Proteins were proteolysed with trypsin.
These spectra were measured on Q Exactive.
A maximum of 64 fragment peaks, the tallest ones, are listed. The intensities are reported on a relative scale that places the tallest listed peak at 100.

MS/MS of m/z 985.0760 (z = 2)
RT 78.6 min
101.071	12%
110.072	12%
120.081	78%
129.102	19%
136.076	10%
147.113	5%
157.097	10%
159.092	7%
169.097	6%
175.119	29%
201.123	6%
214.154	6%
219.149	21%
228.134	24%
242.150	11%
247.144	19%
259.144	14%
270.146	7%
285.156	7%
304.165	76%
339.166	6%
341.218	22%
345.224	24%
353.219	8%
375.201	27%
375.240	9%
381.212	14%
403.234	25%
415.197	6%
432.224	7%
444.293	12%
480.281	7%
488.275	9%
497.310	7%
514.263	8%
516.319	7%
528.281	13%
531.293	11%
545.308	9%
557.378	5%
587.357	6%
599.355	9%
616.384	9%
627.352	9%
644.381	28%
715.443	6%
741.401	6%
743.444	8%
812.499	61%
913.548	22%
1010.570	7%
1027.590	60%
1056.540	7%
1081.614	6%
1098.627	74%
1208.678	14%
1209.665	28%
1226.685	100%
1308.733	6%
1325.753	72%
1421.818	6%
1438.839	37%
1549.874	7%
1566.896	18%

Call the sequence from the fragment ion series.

The precursor ion (m/z 985.0760, charge 2+) has a neutral mass of 1968.137 Da.

In the y series, reading runs from the C-terminus and begins at water plus a proton (19.018):
y1 175.119: +156.101 = R
y3 345.224: +170.105 = perhaps A + V, or G + L/I (order unknown)
y4 444.293: +99.069 = V
y5 557.378: +113.085 = L/I
y7 715.443: +158.065 = perhaps A + S, or G + T (order unknown)
y8 812.499: +97.056 = P
y9 913.548: +101.049 = T
y10 1027.590: +114.042 = N
y11 1098.627: +71.037 = A
y12 1226.685: +128.058 = Q
y13 1325.753: +99.068 = V
y14 1438.839: +113.086 = L/I
y15 1566.896: +128.057 = Q
Last y ion to whole peptide (MH+): 402.25 = an open gap

In the b series, reading runs from the N-terminus and begins at a proton (1.007):
b 157.097: +156.090 = perhaps R, or G + V (order unknown)
b 304.165: +147.068 = F
b 403.234: +99.069 = V
b 531.293: +128.059 = Q
b 644.381: +113.088 = L/I
b 743.444: +99.063 = V

Result: <156.090>FVQLVQANTP<158.065>LV<170.105>R, incomplete where a mass is shown. L stands for leucine or isoleucine, which have the same mass.

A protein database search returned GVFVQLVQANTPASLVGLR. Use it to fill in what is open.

Gap 156.090 -> GV (156.090)
Gap 158.065 -> AS (158.069)
Gap 170.105 -> GL (170.106)
The whole peptide comes to 1968.116 Da, against 1968.137 measured.

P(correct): 0.90
Annotated peaks: 101.071 (imm(Q)), 120.081 (imm(F)), 129.102 (a(2)), 157.097 (b(2)), 169.097 (internal PA), 175.119 (y(1)), 201.123 (internal SL), 214.154 (internal QL-CO), 219.149 (internal VF-CO), 228.134 (internal VQ), 242.150 (internal QL), 247.144 (internal VF), 270.146 (internal TPA), 304.165 (b(3)), 341.218 (internal VQL), 345.224 (y(3)), 375.201 (internal FVQ), 375.240 (a(4)), 403.234 (b(4)), 415.197 (internal QANT), 444.293 (y(4)), 514.263 (b(5)-NH3), 531.293 (b(5)), 557.378 (y(5)), 616.384 (a(6)), 627.352 (b(6)-NH3), 644.381 (b(6)), 715.443 (y(7)), 743.444 (b(7)), 812.499 (y(8)), 913.548 (y(9)), 1010.570 (y(10)-NH3), 1027.590 (y(10)), 1098.627 (y(11)), 1208.678 (y(12)-H2O), 1209.665 (y(12)-NH3), 1226.685 (y(12)), 1308.733 (y(13)-NH3), 1325.753 (y(13)), 1421.818 (y(14)-NH3), 1438.839 (y(14)), 1549.874 (y(15)-NH3), 1566.896 (y(15))